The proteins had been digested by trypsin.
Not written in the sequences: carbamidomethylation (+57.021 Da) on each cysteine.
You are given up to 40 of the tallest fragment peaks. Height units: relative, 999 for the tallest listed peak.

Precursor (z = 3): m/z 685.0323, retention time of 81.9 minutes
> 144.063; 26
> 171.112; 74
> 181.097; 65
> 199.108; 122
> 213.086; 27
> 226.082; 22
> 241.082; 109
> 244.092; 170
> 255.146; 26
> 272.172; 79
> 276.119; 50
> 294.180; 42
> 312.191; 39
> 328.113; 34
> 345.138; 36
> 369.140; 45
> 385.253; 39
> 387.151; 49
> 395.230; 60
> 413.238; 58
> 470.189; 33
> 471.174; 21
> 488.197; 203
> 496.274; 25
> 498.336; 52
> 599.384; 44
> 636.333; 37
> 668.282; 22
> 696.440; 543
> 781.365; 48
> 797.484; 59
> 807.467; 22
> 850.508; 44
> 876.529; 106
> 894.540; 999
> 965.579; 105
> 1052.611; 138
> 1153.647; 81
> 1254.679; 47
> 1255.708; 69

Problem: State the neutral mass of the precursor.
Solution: Multiplying (m/z − 1.00728) by 3 gives a neutral mass of 2052.075 Da.

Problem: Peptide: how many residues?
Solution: The peptide is 19 residues long.

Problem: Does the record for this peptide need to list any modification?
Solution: Yep: acetylation on the N-terminus.

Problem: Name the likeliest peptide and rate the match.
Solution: (+42.01)-TDQTPTLTTSAPTPTLLPR
Probability correct: 0.99
Other possibilities: n/a

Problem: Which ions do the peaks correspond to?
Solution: 144.063 -> b1, 171.112 -> internal TP-28, 181.097 -> internal TP-18, 199.108 -> internal TP, 241.082 -> b2-18, 244.092 -> internal DQ, 255.146 -> y2-17, 272.172 -> y2, 294.180 -> internal PTL-18, 312.191 -> internal PTL, 345.138 -> internal DQT, 369.140 -> b3-18, 385.253 -> y3, 387.151 -> b3, 413.238 -> internal TPTL, 470.189 -> b4-18, 471.174 -> b4-17, 488.197 -> b4, 498.336 -> y4, 599.384 -> y5, 668.282 -> b6-18, 696.440 -> y6, 781.365 -> b7-18, 797.484 -> y7, 876.529 -> y8-18, 894.540 -> y8, 965.579 -> y9, 1052.611 -> y10, 1153.647 -> y11

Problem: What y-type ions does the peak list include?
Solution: y2, y3, y4, y5, y6, y7, y8, y9, y10 and y11.